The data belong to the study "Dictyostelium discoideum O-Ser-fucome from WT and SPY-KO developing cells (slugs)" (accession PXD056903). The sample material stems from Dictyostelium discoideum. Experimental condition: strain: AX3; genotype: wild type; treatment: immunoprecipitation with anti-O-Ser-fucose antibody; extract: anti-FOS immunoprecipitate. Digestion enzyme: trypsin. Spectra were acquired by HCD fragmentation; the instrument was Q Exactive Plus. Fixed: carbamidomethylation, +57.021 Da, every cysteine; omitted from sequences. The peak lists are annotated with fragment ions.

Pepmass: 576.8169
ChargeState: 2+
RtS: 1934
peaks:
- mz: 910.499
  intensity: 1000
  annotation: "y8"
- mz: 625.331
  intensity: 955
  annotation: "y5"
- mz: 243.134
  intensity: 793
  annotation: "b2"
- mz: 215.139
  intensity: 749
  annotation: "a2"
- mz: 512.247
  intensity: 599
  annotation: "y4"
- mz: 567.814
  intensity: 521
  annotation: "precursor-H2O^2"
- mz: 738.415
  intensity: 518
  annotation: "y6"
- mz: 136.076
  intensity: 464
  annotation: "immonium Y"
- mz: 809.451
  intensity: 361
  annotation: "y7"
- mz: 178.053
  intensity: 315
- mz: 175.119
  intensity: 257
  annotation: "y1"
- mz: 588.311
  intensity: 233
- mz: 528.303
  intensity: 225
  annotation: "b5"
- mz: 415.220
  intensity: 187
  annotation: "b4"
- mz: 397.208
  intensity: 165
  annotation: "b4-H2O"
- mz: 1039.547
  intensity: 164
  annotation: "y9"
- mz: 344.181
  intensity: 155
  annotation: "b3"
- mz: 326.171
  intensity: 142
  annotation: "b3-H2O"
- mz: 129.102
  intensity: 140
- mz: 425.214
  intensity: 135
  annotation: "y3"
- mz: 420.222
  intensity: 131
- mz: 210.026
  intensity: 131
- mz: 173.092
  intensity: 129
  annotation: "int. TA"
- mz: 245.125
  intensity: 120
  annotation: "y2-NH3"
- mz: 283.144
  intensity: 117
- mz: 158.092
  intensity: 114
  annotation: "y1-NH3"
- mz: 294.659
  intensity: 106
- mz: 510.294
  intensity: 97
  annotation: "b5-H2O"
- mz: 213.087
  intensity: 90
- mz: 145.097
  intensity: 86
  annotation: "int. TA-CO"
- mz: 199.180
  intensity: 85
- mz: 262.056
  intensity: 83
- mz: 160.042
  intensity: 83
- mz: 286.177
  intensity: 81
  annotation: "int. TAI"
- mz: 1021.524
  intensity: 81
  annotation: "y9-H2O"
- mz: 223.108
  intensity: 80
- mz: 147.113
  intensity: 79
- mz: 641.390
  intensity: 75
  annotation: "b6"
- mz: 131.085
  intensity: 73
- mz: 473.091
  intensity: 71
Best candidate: IETAILSYSR
Assignment confidence: near certain
Molecular formula: C51H85N13O17
Calculated mass: 1151.6186 Da
Mass error: +0.5 ppm
Bond coverage: 8 of 9
From protein: 26S proteasome non-ATPase regulatory subunit 1 (psmD1, Q54JM5)
Observed mass: 1151.619 Da
Residues whose order the peaks leave open: Y8-S9